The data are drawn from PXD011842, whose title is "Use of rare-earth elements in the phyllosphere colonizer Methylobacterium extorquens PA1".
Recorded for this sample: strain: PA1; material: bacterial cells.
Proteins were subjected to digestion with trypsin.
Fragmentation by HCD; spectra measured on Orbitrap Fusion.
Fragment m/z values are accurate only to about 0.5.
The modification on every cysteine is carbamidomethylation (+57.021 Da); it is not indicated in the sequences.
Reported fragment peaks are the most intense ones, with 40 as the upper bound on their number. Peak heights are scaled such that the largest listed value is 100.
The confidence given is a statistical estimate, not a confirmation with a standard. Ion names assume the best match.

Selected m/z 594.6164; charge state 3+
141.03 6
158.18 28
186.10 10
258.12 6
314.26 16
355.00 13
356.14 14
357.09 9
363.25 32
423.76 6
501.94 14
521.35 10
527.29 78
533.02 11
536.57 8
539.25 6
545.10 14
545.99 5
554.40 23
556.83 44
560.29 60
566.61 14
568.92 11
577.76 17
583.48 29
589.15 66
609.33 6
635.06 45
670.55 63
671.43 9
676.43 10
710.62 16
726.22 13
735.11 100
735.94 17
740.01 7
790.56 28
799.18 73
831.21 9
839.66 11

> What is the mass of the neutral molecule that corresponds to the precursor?
Take the m/z, subtract 1.00728, multiply what remains by 3, and you get 1780.827 Da.

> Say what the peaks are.
a2 or y1-NH3 (158.18); b2 (186.10); b3 (314.26); y3 (363.25); y11^3 (423.76); y9^2 (501.94); y14^3 (533.02); y15^3 (556.83); y10^2 (566.61); y11^2 (635.06); y12^2 (670.55); y6 (676.43); b13^2 (710.62); y13^2 (735.11); y14^2 (799.18)

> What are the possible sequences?
NAQEAHEAVRPTDMGR
Probability: 0.99

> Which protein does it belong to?
DNA topoisomerase 1 (topA, A0AAX3WAC4), residues 345 to 360.